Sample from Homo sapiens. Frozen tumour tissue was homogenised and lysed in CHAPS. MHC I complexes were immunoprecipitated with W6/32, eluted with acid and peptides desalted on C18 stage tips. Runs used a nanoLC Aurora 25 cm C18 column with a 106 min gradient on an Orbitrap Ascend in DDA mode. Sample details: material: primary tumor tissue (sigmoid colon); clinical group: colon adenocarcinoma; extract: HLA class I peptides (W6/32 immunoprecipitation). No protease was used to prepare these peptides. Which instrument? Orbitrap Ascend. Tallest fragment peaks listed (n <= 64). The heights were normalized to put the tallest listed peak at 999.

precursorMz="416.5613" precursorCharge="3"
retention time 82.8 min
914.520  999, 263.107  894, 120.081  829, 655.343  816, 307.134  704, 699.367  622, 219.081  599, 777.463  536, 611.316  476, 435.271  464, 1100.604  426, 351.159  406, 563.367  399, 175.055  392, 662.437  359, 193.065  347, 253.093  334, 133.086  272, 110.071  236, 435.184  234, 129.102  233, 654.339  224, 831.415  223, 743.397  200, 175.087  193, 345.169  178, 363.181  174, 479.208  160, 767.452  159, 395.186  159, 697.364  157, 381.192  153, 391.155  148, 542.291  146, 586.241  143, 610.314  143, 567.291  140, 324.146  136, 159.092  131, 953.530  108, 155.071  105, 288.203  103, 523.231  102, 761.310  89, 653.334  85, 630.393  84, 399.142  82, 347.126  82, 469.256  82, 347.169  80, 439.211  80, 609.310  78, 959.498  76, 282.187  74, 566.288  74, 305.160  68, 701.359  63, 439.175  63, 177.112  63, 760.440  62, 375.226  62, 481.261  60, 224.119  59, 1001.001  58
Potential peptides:
1) FWHDVKLRF, probability 0.99
Modified residues: none | Calculated mass: 1246.6611 Da | Bonds covered: 6 of 8 | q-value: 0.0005 | Protein: Uncharacterized protein C3orf38 (C3orf38, Q5JPI3) | Neutral mass: 1246.662 Da | Stretches of unproven order: L7-F9
Fragment matches:
* 435.27 = y3
* 563.37 = y4
* 282.19 = y4++
* 662.44 = y5
* 777.46 = y6
* 914.52 = y7
* 1100.60 = y8
* 586.24 = b4
* 305.16 = y2-NH3
* 760.44 = y6-NH3
* 542.29 = y8-NH3++
* 439.18 = internal-WHD
* 110.07 = imm H
* 120.08 = imm F
* 159.09 = imm W